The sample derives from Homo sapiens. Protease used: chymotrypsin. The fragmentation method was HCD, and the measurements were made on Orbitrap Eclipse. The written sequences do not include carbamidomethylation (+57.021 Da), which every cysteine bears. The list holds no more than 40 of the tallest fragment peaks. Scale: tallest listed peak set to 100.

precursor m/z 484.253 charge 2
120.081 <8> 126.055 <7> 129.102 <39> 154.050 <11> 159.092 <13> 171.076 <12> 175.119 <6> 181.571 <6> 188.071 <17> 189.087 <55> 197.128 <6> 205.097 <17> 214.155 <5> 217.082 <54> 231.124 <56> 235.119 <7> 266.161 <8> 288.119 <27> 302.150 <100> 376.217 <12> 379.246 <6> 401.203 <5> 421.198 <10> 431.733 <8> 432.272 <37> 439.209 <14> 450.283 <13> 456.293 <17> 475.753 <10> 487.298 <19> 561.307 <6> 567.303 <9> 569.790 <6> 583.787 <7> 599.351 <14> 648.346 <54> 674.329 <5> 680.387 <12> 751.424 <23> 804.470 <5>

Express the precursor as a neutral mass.
966.491 Da, calculated as (m/z − 1.00728) × 2.

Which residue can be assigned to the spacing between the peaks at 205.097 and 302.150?
Subtraction gives 97.053, which matches the residue mass of proline (P) (97.053).

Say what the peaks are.
imm W: 159.09
a2: 189.09
y1: 205.10
b2: 217.08
int(HP): 235.12
int(KH): 266.16
b3: 288.12
y2: 302.15
y6^2: 376.22
int(LKH): 379.25
b4: 401.20
y3-H2O: 421.20
y7-H2O^2: 431.73
y3: 439.21
int(ALKH): 450.28
y4: 567.30
b6-H2O: 648.35
y5: 680.39
y6: 751.42

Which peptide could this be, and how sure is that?
SEALKHPW
Certainty: high, 99%

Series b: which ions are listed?
b2, b3 and b4.